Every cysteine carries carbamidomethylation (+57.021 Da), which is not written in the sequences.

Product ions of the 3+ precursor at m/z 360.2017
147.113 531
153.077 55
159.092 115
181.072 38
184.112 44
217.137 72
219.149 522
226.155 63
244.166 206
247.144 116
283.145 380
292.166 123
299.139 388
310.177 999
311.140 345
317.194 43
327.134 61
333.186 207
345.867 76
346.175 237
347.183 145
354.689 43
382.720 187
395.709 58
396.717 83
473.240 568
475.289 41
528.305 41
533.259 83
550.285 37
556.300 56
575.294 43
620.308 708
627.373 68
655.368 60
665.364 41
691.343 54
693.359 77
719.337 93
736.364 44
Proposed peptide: [Carbamyl]-HVRNWVPK (0.65)
Measured neutral mass: 1077.583 Da
Explained peaks: [(147.113, "y1"), (153.077, "a1"), (159.092, "Imm-W"), (181.072, "b1"), (226.155, "y2-H2O"), (244.166, "y2"), (533.259, "b4-NH3"), (550.285, "b4"), (719.337, "b5-NH3"), (736.364, "b5")]

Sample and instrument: Species listed for the study: Homo sapiens and Mus musculus. Experimental condition: genotype: JMJD5 catalytically dead mutant. Protease: trypsin. Peptides were fragmented with HCD and the spectra were recorded on Orbitrap Fusion Lumos.